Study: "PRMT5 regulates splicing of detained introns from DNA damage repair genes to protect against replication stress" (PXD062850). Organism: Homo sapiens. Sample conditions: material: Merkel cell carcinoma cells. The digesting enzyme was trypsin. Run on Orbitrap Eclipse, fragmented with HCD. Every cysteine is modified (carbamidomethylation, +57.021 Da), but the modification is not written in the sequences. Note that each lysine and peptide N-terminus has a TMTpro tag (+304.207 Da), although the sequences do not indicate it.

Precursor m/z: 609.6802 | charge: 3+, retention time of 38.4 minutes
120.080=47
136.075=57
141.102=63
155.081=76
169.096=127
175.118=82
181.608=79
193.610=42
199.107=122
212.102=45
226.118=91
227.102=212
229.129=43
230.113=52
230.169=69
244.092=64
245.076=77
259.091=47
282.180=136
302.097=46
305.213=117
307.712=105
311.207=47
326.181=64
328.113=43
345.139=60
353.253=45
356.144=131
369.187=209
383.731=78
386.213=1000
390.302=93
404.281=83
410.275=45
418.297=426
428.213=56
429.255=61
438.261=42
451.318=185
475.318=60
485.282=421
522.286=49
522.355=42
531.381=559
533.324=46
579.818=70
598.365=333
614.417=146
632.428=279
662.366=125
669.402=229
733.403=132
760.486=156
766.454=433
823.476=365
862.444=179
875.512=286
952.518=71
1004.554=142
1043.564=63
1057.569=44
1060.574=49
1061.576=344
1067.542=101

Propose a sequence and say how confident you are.
LLTQDEGPALVPGGR
Estimated probability: 99%

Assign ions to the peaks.
141.102 -> int PA-CO; 155.081 -> int GP; 169.096 -> int PA; 175.118 -> y1; 193.610 -> y4++; 212.102 -> int PGG; 226.118 -> int GPA; 230.113 -> int TQ; 244.092 -> int QD; 245.076 -> int DE; 282.180 -> int PAL; 302.097 -> int DEG; 305.213 -> cleaved tag; 345.139 -> int TQD; 369.187 -> y4-NH3; 383.731 -> y8++; 386.213 -> y4; 390.302 -> a1; 418.297 -> b1; 485.282 -> y5; 531.381 -> b2; 598.365 -> y6; 614.417 -> b3-H2O; 632.428 -> b3; 669.402 -> y7; 760.486 -> b4; 766.454 -> y8; 823.476 -> y9; 875.512 -> b5; 952.518 -> y10; 1004.554 -> b6; 1043.564 -> b7-H2O; 1061.576 -> b7; 1067.542 -> y11

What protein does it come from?
Iron-sulfur cluster assembly factor IBA57, mitochondrial (IBA57, Q5T440), residues 198 to 212.

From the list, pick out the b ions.
b1, b2, b3, b4, b5, b6 and b7.